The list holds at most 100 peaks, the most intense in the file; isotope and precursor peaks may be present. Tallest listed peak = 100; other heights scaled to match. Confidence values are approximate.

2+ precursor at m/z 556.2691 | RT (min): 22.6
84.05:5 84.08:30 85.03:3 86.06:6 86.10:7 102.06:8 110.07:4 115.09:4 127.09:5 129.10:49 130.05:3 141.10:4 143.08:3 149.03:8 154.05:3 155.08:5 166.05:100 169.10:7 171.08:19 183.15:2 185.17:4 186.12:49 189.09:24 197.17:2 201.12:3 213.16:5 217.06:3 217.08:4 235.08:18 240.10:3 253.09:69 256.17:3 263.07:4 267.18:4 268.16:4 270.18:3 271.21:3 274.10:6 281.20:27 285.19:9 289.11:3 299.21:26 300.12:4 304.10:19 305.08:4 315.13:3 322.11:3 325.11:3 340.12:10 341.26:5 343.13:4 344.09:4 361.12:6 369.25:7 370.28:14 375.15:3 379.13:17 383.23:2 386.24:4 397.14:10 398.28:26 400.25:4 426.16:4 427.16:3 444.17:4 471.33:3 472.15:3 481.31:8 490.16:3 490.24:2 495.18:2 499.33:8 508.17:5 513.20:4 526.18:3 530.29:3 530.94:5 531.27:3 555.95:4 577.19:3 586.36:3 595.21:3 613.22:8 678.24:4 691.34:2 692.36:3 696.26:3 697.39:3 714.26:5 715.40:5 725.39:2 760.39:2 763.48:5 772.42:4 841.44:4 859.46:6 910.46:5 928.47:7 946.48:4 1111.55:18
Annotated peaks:
  166.05 y1 +M[Oxidation]
  253.09 y2 +S
  340.12 y3 +S
  397.14 y4 +G
  526.18 y5 +E
  613.22 y6 +S
  714.26 y7 +T
  186.12 b2 +GK
  299.21 b3 +I
  398.28 b4 +V
  499.33 b5 +T
  586.36 b6 +S
  715.40 b7 +E
  772.42 b8 +G
  859.46 b9 +S
  946.48 b10 +S
  189.09 y2-CH4SO
  235.08 y2-H2O
  322.11 y3-H2O
  379.13 y4-H2O
  508.17 y5-H2O
  595.21 y6-H2O
  696.26 y7-H2O
  169.10 b2-NH3
  281.20 b3-H2O
  481.31 b5-H2O
  697.39 b7-H2O
  841.44 b9-H2O
  928.47 b10-H2O
  271.21 a3
  370.28 a4
  471.33 a5
  185.17 int. IV-CO
  201.12 int. VT
  213.16 int. IV
  217.08 int. SE
  274.10 int. SEG
  341.26 int. KIV
  375.15 int. TSEG
  84.05 immonium E-H2O
  84.08 immonium K-NH3
  86.10 immonium L/I
  102.06 immonium E
ID: GKIVTSEGSSM[Oxidation]
Posterior probability: 99%
Modifications: oxidation on M11
Molecular formula: C44H78N12O19S
Theoretical neutral mass: 1110.5227 Da
Mass error: +0.9 ppm
Explained intensity: 65%
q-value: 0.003
Protein: Collagen alpha-1(XVII) chain (COL17A1, Q9UMD9)
Species: Homo sapiens
Observed mass: 1110.524 Da
Order not shown by the fragments: G1-K2

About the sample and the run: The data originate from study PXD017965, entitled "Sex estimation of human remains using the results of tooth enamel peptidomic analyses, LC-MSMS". Taxon: Homo sapiens. Sample details: material: tooth enamel (archaeological remains). The peptides were not produced by a protease digestion step. Acquired on Q Exactive.